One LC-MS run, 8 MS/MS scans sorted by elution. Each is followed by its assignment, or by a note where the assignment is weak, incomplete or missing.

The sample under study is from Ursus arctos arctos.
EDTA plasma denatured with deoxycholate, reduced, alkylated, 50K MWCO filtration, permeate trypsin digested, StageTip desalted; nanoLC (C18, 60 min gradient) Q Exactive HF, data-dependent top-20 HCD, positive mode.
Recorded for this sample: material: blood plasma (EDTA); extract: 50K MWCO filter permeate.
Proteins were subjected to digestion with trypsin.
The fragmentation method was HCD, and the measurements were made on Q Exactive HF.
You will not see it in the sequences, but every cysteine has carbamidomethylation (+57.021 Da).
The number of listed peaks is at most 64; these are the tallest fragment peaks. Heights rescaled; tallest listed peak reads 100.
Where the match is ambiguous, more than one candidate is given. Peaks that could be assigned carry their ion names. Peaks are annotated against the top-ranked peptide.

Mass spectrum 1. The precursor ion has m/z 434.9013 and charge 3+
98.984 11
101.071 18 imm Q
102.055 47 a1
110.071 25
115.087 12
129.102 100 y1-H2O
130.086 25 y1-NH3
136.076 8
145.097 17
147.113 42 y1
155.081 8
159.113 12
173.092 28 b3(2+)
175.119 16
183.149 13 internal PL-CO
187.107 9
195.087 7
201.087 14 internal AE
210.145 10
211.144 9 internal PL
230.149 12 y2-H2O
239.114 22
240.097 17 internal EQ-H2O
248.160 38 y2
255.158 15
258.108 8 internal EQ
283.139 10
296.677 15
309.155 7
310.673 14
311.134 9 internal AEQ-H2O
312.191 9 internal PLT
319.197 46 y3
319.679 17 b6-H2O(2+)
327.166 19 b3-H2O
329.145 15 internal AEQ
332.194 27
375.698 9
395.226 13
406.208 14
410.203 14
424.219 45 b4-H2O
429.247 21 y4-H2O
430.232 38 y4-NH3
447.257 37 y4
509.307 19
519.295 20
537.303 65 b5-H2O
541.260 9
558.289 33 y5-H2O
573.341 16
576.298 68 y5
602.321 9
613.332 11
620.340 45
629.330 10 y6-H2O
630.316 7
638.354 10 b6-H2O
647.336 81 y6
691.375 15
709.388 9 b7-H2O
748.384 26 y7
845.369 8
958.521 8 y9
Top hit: ESKPLTAEQATK (0.99)
Elemental formula: C55H95N15O21
Share of listed intensity explained: 67%
Bonds covered: 8 of 11

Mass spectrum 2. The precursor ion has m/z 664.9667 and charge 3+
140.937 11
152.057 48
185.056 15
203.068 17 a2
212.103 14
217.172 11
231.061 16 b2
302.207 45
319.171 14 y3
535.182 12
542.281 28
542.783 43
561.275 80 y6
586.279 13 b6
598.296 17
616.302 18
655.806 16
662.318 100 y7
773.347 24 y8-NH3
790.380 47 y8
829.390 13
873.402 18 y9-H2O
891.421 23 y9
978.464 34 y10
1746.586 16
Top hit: DDLGKGGNEESTQTGNAGSR (0.90)
Elemental formula: C76H125N27O36
Share of listed intensity explained: 56%
Bonds covered: 8 of 19

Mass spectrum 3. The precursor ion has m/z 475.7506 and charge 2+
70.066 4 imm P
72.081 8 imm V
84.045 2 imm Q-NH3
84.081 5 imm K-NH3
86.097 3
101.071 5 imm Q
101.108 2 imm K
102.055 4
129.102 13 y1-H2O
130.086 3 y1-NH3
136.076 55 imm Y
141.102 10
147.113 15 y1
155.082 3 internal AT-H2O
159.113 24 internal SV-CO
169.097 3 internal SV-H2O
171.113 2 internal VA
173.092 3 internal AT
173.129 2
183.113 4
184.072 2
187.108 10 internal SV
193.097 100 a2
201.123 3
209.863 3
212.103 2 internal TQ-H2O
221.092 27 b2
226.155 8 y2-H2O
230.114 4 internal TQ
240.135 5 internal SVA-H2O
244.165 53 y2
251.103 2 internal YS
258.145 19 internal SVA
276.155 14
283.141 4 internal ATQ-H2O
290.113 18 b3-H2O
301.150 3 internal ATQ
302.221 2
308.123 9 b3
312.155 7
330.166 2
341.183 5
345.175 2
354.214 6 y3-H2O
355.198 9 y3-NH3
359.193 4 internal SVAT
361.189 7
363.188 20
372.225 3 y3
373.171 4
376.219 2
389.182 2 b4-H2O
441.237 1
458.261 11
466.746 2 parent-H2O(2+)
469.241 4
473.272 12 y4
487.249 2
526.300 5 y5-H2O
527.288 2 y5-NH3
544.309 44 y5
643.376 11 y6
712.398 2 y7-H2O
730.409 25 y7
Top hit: GYSVATQPK (0.99)
Elemental formula: C42H67N11O14
Share of listed intensity explained: 83%
Bonds covered: 7 of 8

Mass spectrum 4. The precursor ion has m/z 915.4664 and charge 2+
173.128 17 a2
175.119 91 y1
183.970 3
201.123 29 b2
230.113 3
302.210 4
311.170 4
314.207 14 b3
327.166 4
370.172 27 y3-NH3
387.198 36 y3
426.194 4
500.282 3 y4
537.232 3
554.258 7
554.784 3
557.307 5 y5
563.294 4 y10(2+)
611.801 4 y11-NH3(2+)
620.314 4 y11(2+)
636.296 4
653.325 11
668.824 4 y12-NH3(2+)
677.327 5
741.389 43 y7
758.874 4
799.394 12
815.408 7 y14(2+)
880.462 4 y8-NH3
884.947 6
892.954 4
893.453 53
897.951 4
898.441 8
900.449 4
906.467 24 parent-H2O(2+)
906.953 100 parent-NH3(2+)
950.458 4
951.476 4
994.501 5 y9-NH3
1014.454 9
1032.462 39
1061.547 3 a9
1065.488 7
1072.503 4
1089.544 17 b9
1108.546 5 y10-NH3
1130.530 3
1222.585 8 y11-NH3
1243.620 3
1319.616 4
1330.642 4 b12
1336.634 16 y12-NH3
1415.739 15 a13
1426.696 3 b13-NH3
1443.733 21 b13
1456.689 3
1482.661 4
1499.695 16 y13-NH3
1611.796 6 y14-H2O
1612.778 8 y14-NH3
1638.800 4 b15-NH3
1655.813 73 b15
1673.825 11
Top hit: TVIYNNNNRPSGIPDR (0.99)
Elemental formula: C77H124N26O26
Share of listed intensity explained: 72%
Bonds covered: 9 of 15

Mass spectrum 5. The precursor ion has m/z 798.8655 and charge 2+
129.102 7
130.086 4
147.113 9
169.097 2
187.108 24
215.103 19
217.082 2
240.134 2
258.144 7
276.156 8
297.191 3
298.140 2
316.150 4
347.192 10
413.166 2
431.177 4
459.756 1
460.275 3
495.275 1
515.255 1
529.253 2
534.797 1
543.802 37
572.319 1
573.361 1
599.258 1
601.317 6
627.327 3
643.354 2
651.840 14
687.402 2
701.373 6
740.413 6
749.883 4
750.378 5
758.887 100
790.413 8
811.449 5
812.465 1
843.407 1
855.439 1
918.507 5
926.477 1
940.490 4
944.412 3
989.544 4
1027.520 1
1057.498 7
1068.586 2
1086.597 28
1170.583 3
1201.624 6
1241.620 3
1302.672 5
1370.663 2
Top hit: unknown

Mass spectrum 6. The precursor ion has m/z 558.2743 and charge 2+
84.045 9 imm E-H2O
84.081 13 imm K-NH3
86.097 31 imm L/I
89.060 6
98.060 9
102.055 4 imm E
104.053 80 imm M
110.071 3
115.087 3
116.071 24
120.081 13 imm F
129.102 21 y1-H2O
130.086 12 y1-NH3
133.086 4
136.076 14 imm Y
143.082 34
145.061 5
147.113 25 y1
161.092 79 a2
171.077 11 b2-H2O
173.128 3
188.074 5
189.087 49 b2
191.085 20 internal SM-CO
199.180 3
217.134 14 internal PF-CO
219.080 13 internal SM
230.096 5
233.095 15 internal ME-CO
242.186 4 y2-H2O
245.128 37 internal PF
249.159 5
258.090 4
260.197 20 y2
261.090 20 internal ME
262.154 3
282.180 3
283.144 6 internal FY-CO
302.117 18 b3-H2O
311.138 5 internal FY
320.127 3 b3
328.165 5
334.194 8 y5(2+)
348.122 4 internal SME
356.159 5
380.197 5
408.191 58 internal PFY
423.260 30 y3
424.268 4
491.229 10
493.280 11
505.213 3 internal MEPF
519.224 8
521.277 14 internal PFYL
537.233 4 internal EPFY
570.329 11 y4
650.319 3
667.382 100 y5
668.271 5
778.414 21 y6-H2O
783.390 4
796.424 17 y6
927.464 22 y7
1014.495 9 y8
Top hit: TSMEPFYLK (0.99)
Elemental formula: C52H78N10O15S
Share of listed intensity explained: 82%
Bonds covered: 8 of 8

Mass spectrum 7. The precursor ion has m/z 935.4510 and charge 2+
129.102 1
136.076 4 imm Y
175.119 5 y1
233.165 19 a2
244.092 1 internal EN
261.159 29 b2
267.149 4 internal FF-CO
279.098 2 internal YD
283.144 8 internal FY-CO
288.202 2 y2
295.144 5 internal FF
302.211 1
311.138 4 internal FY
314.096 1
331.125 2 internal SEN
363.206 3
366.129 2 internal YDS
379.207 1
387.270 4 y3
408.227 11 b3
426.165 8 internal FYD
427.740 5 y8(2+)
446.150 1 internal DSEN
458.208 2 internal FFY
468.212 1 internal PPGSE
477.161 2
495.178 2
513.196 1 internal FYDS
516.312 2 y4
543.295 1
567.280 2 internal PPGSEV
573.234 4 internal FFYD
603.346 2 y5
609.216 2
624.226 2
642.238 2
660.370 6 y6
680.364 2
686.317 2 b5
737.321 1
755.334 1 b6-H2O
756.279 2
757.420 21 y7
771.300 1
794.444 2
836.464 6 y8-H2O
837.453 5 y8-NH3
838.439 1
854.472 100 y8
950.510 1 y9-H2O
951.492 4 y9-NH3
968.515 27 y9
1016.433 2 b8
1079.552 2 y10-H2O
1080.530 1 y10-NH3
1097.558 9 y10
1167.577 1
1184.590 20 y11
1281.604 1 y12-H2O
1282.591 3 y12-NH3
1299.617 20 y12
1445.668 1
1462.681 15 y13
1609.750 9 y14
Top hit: IFFYDSENPPGSEVIR (0.99)
Elemental formula: C86H124N20O27
Share of listed intensity explained: 93%
Bonds covered: 14 of 15

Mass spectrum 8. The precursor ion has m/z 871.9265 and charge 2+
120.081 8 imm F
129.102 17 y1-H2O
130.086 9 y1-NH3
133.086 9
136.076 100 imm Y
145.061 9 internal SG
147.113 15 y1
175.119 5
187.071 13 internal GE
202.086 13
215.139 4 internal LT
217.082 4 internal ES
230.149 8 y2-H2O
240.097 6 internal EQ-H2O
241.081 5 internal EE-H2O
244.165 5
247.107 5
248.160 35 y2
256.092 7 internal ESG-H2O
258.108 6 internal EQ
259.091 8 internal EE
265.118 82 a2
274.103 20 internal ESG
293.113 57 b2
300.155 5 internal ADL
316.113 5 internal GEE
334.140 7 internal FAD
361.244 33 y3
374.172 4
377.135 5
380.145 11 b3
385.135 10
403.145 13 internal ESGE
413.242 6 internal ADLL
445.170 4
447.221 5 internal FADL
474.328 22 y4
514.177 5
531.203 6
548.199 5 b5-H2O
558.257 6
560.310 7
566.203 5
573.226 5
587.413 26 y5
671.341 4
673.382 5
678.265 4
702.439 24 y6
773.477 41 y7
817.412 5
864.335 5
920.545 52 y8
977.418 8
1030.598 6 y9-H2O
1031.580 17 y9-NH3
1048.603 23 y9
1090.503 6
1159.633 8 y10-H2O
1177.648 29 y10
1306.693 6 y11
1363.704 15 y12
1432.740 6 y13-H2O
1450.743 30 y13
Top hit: YESGEEQFADLLLTK (0.99)
Elemental formula: C78H119N17O28
Share of listed intensity explained: 86%
Bonds covered: 13 of 14